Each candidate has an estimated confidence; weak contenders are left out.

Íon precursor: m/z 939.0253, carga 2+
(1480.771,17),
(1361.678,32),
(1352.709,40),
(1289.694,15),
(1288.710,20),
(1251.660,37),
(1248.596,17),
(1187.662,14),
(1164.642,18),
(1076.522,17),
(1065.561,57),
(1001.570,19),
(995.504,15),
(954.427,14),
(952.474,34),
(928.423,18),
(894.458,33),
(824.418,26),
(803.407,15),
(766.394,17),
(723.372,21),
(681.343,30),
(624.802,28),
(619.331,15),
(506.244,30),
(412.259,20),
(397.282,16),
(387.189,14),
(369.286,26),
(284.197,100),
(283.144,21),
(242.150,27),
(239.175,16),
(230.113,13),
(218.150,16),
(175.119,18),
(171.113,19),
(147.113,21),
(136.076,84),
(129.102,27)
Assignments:
y1: 147.113
y2: 218.150
y7: 723.372
y8: 824.418
y9: 952.474
y10: 1065.561
y12: 1251.660
y13: 1352.709
y14: 1480.771
b2: 171.113
b3: 284.197
b4: 397.282
y1-H2O: 129.102
y12-CH4SO: 1187.662
y13-CH4SO: 1288.710
a4: 369.286
internal-QT: 230.113
internal-LQ: 242.150
Assignment: IGLLQTSVIQTAM(+15.99)STVAK [99%]
PTMs: oxidation on M13; Calculated mass: 1876.0339 Da; Mass error: +1.1 ppm; Intensity explained: 51%; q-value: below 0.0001; Protein's organism: Ectocarpus siliculosus

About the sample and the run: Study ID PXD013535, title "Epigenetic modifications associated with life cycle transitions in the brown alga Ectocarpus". Species sampled: Ectocarpus siliculosus. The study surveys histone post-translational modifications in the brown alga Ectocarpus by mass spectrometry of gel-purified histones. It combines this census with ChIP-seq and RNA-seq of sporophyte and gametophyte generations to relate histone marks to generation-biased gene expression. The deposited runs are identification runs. Recorded for this sample: strain: Ec32; material: histones from isolated nuclei; extract: acid-extracted histones, SDS-PAGE gel band, protease digest. Enzymatic digestion was performed using trypsin. Acquisition details: instrument Q Exactive HF-X, fragmentation HCD.